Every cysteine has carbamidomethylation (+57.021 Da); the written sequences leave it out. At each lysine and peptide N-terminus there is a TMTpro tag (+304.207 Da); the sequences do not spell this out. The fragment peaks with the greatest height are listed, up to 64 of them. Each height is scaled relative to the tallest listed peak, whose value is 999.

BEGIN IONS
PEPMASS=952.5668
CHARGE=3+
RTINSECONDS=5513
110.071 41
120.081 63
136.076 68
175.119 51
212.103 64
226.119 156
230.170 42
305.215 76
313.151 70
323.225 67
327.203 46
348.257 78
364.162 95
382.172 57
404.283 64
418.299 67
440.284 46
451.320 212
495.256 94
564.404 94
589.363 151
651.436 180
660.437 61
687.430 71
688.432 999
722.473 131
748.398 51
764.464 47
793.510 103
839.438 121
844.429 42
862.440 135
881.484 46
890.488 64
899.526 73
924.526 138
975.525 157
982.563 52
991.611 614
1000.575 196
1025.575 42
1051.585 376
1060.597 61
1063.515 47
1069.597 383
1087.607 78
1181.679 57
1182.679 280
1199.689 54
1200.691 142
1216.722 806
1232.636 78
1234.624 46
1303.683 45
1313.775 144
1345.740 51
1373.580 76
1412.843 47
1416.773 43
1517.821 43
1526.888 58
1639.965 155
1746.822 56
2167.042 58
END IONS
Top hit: VANVPNTSLLVNIPQPTAASLK (prob. 99%)
Molecular formula: C116[13C]14H221N29[15N]4O37
Monoisotopic mass: 2854.6777 Da
Precursor mass error: +0.3 ppm
Share of listed intensity explained: 69%
Cleavages seen: 17 of 21
Neutral mass: 2854.679 Da
Residues whose order the peaks leave open: A2-N3, P5-N6, P14-Q15, P16-T17
Annotated peaks: 451.320 [y1], 564.404 [y2], 651.436 [y3], 722.473 [y4], 793.510 [y5], 991.611 [y7], 1216.722 [y9], 404.283 [b1], 589.363 [b3], 688.432 [b4], 899.526 [b6], 1000.575 [b7], 1087.607 [b8], 1200.691 [b9], 1313.775 [b10], 1412.843 [b11], 1526.888 [b12], 1639.965 [b13], 1199.689 [y9-NH3], 982.563 [b7-H2O], 1069.597 [b8-H2O], 1182.679 [b9-H2O], 660.437 [a4], 212.103 [internal PN], 226.119 [internal PQ], 313.151 [internal PNT], 327.203 [internal LVN], 440.284 [internal LLVN], 495.256 [internal PQPTA], 305.215 [whole tag]

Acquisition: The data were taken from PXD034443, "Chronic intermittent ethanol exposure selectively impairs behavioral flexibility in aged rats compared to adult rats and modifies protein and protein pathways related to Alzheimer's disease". The analysed material came from Rattus norvegicus. Recorded for this sample: material: hippocampus; time: aged (70 weeks old at start); tmt mix: ethanol gavage and water gavage rats; fraction: 5. The protease used was trypsin. Data were collected on Q Exactive HF.